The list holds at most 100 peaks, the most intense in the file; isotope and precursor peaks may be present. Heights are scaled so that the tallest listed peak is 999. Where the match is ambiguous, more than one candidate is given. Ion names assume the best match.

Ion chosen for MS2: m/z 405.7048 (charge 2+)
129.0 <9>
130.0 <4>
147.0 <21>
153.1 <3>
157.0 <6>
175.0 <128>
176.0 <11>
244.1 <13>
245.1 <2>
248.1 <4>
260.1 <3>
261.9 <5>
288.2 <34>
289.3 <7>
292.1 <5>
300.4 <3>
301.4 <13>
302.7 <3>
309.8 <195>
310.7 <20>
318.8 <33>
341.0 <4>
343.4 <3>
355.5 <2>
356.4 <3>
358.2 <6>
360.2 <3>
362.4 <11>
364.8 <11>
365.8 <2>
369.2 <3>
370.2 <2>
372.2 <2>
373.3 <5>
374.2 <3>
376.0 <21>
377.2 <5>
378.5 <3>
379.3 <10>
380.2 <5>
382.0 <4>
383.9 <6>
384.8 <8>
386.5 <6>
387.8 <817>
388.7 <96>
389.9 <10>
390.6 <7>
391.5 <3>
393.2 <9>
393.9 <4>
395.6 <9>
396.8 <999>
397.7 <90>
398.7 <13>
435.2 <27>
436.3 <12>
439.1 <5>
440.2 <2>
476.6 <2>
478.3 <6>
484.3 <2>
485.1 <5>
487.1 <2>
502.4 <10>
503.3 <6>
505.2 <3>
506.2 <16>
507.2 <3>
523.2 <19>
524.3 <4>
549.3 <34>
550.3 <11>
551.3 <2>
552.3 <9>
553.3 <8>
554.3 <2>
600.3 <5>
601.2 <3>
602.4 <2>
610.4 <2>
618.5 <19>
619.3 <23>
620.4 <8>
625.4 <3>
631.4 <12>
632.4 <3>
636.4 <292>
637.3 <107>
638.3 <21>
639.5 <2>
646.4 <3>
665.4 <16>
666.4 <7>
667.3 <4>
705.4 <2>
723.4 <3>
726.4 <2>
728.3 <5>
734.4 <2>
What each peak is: a2+ 147.0 | b2+ or y1+ 175.0 | y2+ 288.2 | y5-H2O++ 309.8 | y5++ 318.8 | b4+ 376.0 | b4+ isotope 377.2 | prec-H2O++ 396.8 | y3+ 435.2 | y4+ 549.3 | y4+ isotope 550.3 | y5+ 636.4 | y5+ isotope 637.3
Shortlist:
  SSSNFLR (0.90)
Calculated mass: 809.4032 Da | Precursor error: -10.0 ppm | Intensity explained: 55%

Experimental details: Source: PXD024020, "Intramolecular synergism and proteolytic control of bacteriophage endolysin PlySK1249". Organisms in this study: Streptococcus agalactiae FSL S3-026 and Streptococcus dysgalactiae subsp. equisimilis SK1249. Digestion: trypsin. Low-resolution MS/MS; allow 0.5 m/z on fragment masses.